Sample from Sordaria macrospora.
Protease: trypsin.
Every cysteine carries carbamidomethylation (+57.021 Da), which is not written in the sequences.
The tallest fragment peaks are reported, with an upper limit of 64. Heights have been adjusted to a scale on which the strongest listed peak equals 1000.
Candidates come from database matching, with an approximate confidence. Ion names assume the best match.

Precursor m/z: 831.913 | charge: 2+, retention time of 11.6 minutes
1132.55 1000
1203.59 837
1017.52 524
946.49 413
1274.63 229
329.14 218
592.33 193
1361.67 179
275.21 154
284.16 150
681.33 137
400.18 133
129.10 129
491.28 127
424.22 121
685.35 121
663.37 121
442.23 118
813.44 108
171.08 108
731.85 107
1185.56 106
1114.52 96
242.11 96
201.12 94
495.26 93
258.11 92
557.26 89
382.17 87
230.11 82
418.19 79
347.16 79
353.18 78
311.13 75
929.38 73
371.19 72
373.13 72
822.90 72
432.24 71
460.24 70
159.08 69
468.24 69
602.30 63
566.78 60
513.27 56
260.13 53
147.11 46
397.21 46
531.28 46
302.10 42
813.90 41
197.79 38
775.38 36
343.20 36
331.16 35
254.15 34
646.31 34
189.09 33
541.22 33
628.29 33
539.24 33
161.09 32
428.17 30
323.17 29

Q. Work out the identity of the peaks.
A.
* 147.11 = y1 +K
* 275.21 = y2 +K
* 491.28 = y4 +TD
* 592.33 = y5 +T
* 663.37 = y6 +A
* 946.49 = y9 +DPA
* 1017.52 = y10 +A
* 1132.55 = y11 +N(deam)
* 566.78 = y11++
* 1203.59 = y12 +A
* 602.30 = y12++
* 1274.63 = y13 +A
* 1361.67 = y14 +S
* 681.33 = y14++
* 731.85 = y15++ +T
* 775.38 = y16++ +S
* 201.12 = b2 +LS
* 460.24 = b5 +TSA
* 531.28 = b6 +A
* 646.31 = b7 +N(deam)
* 129.10 = y1-H2O
* 813.44 = y8-H2O
* 1114.52 = y11-H2O
* 284.16 = b3-H2O
* 371.19 = b4-H2O
* 442.23 = b5-H2O
* 513.27 = b6-H2O
* 628.29 = b7-H2O
* 432.24 = a5
* 822.90 = p-H2O++
* 159.08 = internal SA
* 161.09 = internal ST-CO
* 171.08 = internal ST-H2O
* 189.09 = internal ST
* 230.11 = internal SAA
* 242.11 = internal TSA-H2O
* 258.11 = internal AAN(deam)
* 260.13 = internal TSA
* 302.10 = internal N(deam)AD
* 329.14 = internal AAN(deam)A
* 331.16 = internal TSAA
* 347.16 = internal STSA
* 373.13 = internal AN(deam)AD
* 557.26 = internal PAATTD

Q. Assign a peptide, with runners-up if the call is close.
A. LSTSAAN(deam)ADPAATTDKK
Confidence: very strong

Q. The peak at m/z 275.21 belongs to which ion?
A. What appears at m/z 275.21 is y2, namely the last 2 residues (KK), charge 1+.

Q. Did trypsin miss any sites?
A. n = 1; after K16.

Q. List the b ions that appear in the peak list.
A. b2, b5, b6 and b7.

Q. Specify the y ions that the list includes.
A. y1, y2, y4, y5, y6, y9, y10, y11, y12, y13, y14, y15 and y16.